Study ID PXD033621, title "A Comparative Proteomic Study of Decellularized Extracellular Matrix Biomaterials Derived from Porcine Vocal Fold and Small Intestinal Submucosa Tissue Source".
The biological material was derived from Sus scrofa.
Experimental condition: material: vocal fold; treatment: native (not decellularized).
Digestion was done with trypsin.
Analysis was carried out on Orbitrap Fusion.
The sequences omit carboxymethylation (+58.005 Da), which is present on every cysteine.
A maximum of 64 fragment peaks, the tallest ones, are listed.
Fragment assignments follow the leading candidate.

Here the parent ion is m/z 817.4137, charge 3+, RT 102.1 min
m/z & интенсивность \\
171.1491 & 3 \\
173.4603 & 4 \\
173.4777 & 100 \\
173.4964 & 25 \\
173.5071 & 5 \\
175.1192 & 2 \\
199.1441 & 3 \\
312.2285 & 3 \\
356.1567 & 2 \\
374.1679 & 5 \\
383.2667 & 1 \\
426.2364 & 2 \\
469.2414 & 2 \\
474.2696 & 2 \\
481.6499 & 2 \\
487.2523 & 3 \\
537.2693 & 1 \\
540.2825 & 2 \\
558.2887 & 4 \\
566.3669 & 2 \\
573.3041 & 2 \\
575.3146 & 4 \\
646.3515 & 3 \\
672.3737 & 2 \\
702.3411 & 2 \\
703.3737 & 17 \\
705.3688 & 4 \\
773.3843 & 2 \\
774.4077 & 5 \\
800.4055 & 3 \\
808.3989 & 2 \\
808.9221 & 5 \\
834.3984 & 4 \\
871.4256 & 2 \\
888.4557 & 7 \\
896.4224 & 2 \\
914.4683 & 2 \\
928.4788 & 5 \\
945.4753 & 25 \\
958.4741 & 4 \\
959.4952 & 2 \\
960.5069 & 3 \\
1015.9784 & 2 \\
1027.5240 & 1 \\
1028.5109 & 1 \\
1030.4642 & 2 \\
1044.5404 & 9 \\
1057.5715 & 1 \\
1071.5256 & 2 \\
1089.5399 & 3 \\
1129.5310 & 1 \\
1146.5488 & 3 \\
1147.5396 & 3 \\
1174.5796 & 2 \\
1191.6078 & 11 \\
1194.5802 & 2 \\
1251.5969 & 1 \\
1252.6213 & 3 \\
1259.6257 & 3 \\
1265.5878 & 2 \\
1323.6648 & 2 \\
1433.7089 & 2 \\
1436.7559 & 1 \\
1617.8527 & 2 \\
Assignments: y1 = 175.12, y4 = 474.27, y5 = 575.31, y6 = 646.35, y7 = 703.37, y8 = 774.41, y9 = 888.46, y10 = 945.48, y11 = 1044.54, y12 = 1191.61, y17++ = 808.92, b4 = 374.17, b5 = 487.25, b6 = 558.29, b8 = 834.40, b12 = 1146.55, b13 = 1259.63, y9-NH3 = 871.43, y11-NH3 = 1027.52, y12-NH3 = 1174.58, y17-NH3++ = 800.41, b4-H2O = 356.16, b5-H2O = 469.24, b6-H2O = 540.28, internal-PSAGI = 426.24, internal-PSAGIF = 573.30
Candidate: SSQALAFEPSAGIFVGNAGATGLER
Probability correct: 99%
Elemental formula: C107H168N30O36
Error: -1.8 ppm
Backbone bonds with an ion: 15 of 24
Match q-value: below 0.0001
Stretches of unproven order: S1-A4, F7-E8, P9-G12, G22-E24